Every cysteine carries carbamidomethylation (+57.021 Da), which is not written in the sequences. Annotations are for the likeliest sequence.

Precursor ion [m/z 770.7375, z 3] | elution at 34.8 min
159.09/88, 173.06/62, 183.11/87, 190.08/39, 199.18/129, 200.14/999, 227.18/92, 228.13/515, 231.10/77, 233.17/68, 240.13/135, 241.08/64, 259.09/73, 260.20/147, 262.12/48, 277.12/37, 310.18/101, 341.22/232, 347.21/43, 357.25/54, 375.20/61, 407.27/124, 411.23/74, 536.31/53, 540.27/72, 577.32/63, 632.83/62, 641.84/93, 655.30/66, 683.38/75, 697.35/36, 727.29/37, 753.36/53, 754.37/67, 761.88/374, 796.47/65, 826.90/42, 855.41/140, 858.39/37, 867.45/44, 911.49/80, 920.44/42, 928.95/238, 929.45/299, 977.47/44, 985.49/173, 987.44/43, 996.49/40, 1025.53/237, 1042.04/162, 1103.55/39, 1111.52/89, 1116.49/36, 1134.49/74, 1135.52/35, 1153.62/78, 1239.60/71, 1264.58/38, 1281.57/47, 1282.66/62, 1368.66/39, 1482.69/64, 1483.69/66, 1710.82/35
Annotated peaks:
310.18: y2 +YK
411.23: y3 +T
540.27: y4 +E
655.30: y5 +D
754.37: y6 +V
867.45: y7 +I
996.49: y8 +E
1111.52: y9 +D
1239.60: y10 +K
1368.66: y11 +E
1482.69: y12 +N
826.90: y14^2+ +GI
855.41: y15^2+ +G
928.95: y16^2+ +F
985.49: y17^2+ +I
1042.04: y18^2+ +I
228.13: b2 +NI
341.22: b3 +I
262.12: y4-17^2+
920.44: y16-17^2+
200.14: a2
199.18: int II-28
227.18: int II
231.10: int ET
375.20: int IFGG
929.45: y16^2+ isotope
1483.69: y12 isotope
Possible sequences:
#1 NIIIFGGINEKDEIVDETYK 0.99
Modifications: none
Elemental formula: C104H164N24O35
Precursor mass error: +5.0 ppm
Intensity explained: 59%
Bond coverage: 16 of 19
Observed mass: 2309.191 Da
Order not fixed by the main ion series: N1-I2, G7-I8, Y19-K20
Likely also present: EEEKNDLFEFLK, charge 2, m/z 770.88; its peaks: b2 259.09, y2 260.20, y3 407.27, y4 536.31, y5 683.38, y6 796.47, b7 858.39, y7 911.49, y8 1025.53, b9 1134.49, y9 1153.62, b10 1281.57

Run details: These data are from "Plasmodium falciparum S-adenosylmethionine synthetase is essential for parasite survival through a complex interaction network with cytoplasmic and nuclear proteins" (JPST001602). Recorded for this sample: organism: Plasmodium falciparum; strain: NF54; extract: streptavidin pull-down of biotinylated proteins; method: nanoLC-MS/MS Orbitrap Exploris 480 DDA positive mode. Peptides were produced with trypsin as the protease. Dissociation method: HCD.